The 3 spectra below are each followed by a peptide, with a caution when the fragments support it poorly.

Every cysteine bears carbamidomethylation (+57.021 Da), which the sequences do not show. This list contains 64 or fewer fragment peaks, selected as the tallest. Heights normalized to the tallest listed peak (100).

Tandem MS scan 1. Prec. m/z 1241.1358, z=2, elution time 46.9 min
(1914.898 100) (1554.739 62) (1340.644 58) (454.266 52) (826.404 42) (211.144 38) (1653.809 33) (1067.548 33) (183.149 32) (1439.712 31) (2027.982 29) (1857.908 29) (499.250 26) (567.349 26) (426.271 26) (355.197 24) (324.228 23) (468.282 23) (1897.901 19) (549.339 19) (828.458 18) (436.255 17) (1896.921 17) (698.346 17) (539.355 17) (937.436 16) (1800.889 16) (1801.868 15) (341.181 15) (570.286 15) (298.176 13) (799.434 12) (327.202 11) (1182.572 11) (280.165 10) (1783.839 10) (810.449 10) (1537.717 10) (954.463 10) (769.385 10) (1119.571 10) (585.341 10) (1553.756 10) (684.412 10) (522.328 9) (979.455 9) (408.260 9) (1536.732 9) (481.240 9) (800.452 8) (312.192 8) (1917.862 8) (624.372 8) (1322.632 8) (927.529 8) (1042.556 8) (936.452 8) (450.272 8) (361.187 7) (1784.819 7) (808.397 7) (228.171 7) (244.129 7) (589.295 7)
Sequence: VGSPLIGGFVDVTGDLQGAQAHTEL - moderate, 75%
Fragment ions: internal PL-CO (183.149) | internal PL (211.144) | b3 (244.129) | internal SPL-H2O (280.165) | internal SPL (298.176) | internal PLI (324.228) | b4 (341.181) | internal GSPL (355.197) | internal GGFV (361.187) | a5 (426.271) | b5-H2O (436.255) | b5 (454.266) | y4-H2O (481.240) | y4 (499.250) | a6 (539.355) | b6-H2O (549.339) | b6 (567.349) | y5 (570.286) | internal PLIGGF (585.341) | b7 (624.372) | y6 (698.346) | y7 (769.385) | y8-H2O (808.397) | b9-H2O (810.449) | y8 (826.404) | b9 (828.458) | b10 (927.529) | y9-H2O (936.452) | y9-NH3 (937.436) | y9 (954.463) | b11 (1042.556) | y10 (1067.548) | y22 2+ (1119.571) | y11 (1182.572) | y13-H2O (1322.632) | y13 (1340.644) | y14 (1439.712) | y15-H2O (1536.732) | y15-NH3 (1537.717) | y15 (1554.739) | y16 (1653.809) | y17-NH3 (1783.839) | y17 (1800.889) | y18 (1857.908) | y19-H2O (1896.921) | y19-NH3 (1897.901)

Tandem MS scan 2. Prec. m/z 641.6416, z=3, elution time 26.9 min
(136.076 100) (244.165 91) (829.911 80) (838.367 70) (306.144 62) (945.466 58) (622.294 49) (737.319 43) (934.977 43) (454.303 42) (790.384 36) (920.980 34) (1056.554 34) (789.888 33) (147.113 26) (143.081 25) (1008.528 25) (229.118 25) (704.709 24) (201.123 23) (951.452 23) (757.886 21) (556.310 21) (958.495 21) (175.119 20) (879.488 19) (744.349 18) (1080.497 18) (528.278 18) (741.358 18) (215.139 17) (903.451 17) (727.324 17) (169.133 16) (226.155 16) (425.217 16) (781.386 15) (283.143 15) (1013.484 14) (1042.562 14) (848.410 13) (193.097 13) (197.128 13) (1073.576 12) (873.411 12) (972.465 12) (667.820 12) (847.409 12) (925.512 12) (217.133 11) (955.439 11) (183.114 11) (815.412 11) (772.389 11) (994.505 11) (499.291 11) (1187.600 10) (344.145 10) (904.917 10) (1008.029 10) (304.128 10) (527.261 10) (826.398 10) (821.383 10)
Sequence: QGSKEDVVELTDGNFER - moderate, 75%
Fragment ions: y1 (175.119) | y4 2+ (283.143) | y5 (622.294) | b7-NH3 (727.324) | y6 (737.319) | b7 (744.349) | b8-NH3 (826.398) | y7 (838.367) | y8 (951.452) | b9-NH3 (955.439) | b9 (972.465) | y9 (1080.497)

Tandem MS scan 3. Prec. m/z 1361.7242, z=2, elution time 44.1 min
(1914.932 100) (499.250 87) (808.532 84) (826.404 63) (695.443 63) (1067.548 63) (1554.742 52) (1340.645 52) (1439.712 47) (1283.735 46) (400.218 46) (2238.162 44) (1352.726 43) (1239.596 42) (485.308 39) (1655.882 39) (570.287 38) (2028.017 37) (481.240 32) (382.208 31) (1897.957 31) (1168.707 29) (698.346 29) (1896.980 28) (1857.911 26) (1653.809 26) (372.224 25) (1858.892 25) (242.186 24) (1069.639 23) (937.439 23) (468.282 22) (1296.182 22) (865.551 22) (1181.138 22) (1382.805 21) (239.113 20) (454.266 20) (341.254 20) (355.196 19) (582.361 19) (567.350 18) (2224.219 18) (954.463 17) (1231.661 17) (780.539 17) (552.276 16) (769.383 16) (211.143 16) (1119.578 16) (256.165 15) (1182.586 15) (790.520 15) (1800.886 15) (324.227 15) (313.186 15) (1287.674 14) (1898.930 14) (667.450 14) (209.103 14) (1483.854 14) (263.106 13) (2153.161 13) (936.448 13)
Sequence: IKVGSPLIGGFVDVTGDLQGAQAHTEL - moderate, 75%
Fragment ions: internal AH (209.103) | internal PL (211.143) | internal HT (239.113) | b2 (242.186) | b3-NH3 (324.227) | b3 (341.254) | internal GSPL (355.196) | internal KVGS (372.224) | b5-NH3 (468.282) | y4-H2O (481.240) | b5 (485.308) | y4 (499.250) | y5-H2O (552.276) | y5 (570.287) | b6 (582.361) | a7 (667.450) | b7 (695.443) | y6 (698.346) | y7 (769.383) | a8 (780.539) | b8-H2O (790.520) | b8 (808.532) | y8 (826.404) | b9 (865.551) | y9-H2O (936.448) | y9-NH3 (937.439) | y9 (954.463) | y10 (1067.548) | b11 (1069.639) | y22 2+ (1119.578) | b12 (1168.707) | b24 2+ (1181.138) | y11 (1182.586) | b25 2+ (1231.661) | y12 (1239.596) | b13 (1283.735) | b26-NH3 2+ (1287.674) | b26 2+ (1296.182) | y13 (1340.645) | p-H2O 2+ (1352.726) | b14 (1382.805) | y14 (1439.712) | b15 (1483.854) | y15 (1554.742) | y16 (1653.809) | b17 (1655.882) | y17 (1800.886) | y18 (1857.911) | y19 (1914.932) | y20 (2028.017) | b22 (2153.161) | b23 (2224.219) | y22 (2238.162)

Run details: In terms of species, the sample is from Pocillopora acuta. Recorded for this sample: material: whole larvae (pool of 10); time: planula larva. The proteins underwent trypsin digestion. Fragmentation: HCD; instrument: Q Exactive HF.